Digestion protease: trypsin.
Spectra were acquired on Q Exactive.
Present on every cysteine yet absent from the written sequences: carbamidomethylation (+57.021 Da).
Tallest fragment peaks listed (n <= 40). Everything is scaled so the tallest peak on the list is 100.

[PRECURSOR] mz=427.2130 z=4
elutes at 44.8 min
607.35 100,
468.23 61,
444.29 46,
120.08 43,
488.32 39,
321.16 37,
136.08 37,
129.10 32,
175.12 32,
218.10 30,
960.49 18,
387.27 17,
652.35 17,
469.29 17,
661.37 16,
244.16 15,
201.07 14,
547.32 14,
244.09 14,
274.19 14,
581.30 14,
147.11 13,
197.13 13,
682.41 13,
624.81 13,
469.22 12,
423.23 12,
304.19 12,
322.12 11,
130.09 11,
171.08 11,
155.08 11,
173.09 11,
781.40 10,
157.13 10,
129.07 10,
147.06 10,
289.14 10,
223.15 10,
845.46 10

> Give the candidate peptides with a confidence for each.
TDQICKDYGHTIVR [99%]

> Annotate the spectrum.
- y4, 488.32
- immonium Y, 136.08
- y1, 175.12
- y8, 960.49
- y3, 387.27
- y2, 274.19
- y6, 682.41
- y10²⁺, 624.81
- y7²⁺, 423.23
- y5-H2O²⁺, 304.19
- y7, 845.46

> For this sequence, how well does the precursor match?
The m/z calculates to 427.2136, so the error is -1.4 ppm.

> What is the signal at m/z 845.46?
The peak at m/z 845.46 is y7: the last 7 residues (YGHTIVR), charge 1+.